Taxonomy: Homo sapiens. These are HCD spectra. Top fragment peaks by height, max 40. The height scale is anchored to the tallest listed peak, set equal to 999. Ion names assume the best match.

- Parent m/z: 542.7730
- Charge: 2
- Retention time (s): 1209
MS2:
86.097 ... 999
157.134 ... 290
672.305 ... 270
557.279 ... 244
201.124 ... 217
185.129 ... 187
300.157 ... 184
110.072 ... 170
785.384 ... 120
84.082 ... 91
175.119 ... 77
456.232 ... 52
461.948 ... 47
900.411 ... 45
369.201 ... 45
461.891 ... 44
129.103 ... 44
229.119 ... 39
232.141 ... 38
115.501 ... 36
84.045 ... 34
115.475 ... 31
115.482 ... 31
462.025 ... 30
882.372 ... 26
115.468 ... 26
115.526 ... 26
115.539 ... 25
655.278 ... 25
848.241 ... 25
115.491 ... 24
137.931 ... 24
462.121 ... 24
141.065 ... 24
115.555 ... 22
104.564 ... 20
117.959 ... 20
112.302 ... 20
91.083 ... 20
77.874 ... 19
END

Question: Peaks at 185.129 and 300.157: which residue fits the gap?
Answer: A difference of 115.028 is observed; it matches aspartate (D), residue mass 115.027.

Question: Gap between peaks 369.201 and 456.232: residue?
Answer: Measured gap 87.031 versus residue mass 87.032: a match to serine (S).

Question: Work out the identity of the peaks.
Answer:
ion	m/z
y1	175.119
y2	232.141
y3	369.201
y4	456.232
y5	557.279
y6	672.305
y7	785.384
y8	900.411
b2	185.129
b3	300.157
y6-17	655.278
a2	157.134
int(DI-28)	201.124
int(DI)	229.119
imm. L/I	86.097
imm. H	110.072

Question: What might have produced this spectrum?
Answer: {"LADIDTSHGR": 0.99}